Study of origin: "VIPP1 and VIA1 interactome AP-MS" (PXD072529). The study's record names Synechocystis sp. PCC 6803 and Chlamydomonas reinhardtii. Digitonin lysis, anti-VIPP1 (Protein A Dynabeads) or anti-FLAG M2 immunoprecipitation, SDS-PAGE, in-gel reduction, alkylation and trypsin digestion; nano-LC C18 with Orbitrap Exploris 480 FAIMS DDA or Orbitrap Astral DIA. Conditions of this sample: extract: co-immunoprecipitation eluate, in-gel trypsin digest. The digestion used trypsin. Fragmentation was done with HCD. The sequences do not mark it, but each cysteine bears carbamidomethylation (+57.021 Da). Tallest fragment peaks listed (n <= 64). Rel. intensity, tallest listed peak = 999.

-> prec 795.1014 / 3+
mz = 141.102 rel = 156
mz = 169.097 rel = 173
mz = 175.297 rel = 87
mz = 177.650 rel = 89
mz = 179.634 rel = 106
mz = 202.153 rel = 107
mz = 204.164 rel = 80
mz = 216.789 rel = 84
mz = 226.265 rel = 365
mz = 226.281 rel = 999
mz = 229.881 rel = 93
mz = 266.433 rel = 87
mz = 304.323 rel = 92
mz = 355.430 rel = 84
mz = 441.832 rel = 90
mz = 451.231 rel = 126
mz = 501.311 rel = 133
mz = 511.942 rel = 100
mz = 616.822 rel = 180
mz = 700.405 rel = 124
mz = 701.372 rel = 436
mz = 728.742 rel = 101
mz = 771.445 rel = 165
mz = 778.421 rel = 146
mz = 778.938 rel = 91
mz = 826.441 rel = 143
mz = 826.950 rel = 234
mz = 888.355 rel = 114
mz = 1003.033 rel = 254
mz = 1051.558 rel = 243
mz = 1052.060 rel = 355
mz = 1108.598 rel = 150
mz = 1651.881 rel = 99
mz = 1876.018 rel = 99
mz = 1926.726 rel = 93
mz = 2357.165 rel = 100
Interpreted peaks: y5 (501.31); y7 (700.41); y8 (771.45); y12²⁺ (616.82); y16 (1651.88); y16²⁺ (826.44); y19²⁺ (1003.03); y20²⁺ (1051.56); y20³⁺ (701.37); b2 (169.10); a2 (141.10); internal-PPQQ (451.23); y16²⁺ iso1 (826.95); y20²⁺ iso1 (1052.06)
Ranked matches: {"APLPPQQPPPKPSNYAQAAAALR": "90%"}
Modified residues: none
Elemental formula: C108H171N31O30
Precursor error: +0.7 ppm
Matched intensity: 46%
Bonds covered: 8 of 22
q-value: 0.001